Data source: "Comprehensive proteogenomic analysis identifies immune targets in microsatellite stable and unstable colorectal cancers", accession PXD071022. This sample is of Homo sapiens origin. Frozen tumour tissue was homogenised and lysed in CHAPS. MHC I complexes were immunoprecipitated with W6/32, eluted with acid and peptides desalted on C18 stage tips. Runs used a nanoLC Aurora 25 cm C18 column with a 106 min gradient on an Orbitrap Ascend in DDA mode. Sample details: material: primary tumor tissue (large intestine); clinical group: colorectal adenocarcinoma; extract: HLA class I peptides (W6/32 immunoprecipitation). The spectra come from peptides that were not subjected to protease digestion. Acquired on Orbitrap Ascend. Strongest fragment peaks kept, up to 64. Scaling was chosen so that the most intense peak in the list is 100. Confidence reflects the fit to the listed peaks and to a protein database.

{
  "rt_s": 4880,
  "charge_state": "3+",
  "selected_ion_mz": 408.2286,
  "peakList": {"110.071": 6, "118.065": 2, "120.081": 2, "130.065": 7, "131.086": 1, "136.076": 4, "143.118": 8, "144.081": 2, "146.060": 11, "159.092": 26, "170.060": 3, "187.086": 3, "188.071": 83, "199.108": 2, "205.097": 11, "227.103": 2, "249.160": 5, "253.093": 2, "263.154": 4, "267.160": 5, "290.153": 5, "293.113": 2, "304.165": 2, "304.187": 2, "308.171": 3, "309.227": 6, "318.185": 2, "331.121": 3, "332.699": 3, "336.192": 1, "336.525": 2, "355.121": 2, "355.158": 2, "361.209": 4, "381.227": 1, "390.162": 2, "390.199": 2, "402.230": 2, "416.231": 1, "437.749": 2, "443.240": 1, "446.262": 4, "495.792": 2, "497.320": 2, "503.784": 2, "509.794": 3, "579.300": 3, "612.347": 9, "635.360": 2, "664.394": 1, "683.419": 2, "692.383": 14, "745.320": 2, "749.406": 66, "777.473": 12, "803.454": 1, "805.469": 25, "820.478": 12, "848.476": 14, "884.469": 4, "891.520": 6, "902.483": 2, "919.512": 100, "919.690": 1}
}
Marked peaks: y1 at 205.097, y2 at 304.165, b3 at 308.171, b5 at 579.300, b5^2+ at 290.153, b6 at 692.383, b7 at 805.469, b8 at 919.512, b9^2+ at 509.794, y1-H2O at 187.086, b8-NH3 at 902.483, a2 at 143.118, a6 at 664.394, a7 at 777.473, a8 at 891.520, int(RLLN) at 497.320, immonium H at 110.071, immonium W at 159.092
Proposed peptides:
* AVHDRLLNVW | 0.99
PTMs: none; Elemental formula: C56H87N17O14; Error: +1.7 ppm; Share of listed intensity explained: 44%; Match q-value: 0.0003; Source protein: WD repeat-containing protein 43 (WDR43, Q15061); Residues: 240-249; Taxon: Homo sapiens; Precursor neutral mass: 1221.664 Da; Residues the ladder does not order: A1-H3, D4-R5